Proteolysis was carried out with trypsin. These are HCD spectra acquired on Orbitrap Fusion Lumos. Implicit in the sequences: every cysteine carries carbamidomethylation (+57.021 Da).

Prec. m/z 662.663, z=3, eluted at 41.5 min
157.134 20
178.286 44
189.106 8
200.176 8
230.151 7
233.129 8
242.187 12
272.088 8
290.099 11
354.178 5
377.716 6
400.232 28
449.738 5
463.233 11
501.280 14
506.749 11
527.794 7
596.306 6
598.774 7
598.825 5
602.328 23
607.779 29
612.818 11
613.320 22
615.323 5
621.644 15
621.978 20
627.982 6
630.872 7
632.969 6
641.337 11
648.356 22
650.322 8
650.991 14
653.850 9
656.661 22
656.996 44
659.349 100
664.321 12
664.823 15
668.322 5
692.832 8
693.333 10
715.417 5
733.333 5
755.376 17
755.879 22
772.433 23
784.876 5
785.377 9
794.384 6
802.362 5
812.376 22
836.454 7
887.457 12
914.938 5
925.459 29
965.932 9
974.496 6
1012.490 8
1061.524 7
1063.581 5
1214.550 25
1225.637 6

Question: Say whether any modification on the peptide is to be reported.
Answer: Yes. Present: oxidation on M2.

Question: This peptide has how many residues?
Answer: 20 residues.

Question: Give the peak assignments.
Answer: int SSD-H2O 272.088; int SSD 290.099; y(8)-H2O^2 377.716; y(4) 400.232; b(9)^2 463.233; y(5) 501.280; b(10)^2 506.749; b(12)-H2O^2 598.774; y(6) 602.328; b(12)^2 607.779; y(7)-H2O 641.337; parent-H2O^3 656.661; parent-H2O^3 13C 656.996; y(7) 659.349; b(13)^2 664.321; b(13)^2 13C 664.823; b(6) 668.322; b(14)^2 692.832; b(14)^2 13C 693.333; y(8) 772.433; b(16)-H2O^2 784.876; b(16)-H2O^2 13C 785.377; b(8) 812.376; y(9) 887.457; b(9) 925.459; y(10) 974.496; b(10) 1012.490; y(11) 1061.524; b(12) 1214.550

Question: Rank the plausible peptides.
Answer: AM[Oxidation]LHAQSGISSDIGTTPGAR - 0.99

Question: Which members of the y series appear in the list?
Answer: y4, y5, y6, y7, y8, y9, y10 and y11.

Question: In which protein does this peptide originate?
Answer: Uncharacterized protein YjjI (yjjI, P37342), residues 373 to 392.

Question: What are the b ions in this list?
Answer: b6, b8, b9, b10, b12, b13 and b14.

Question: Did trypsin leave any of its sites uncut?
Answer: No.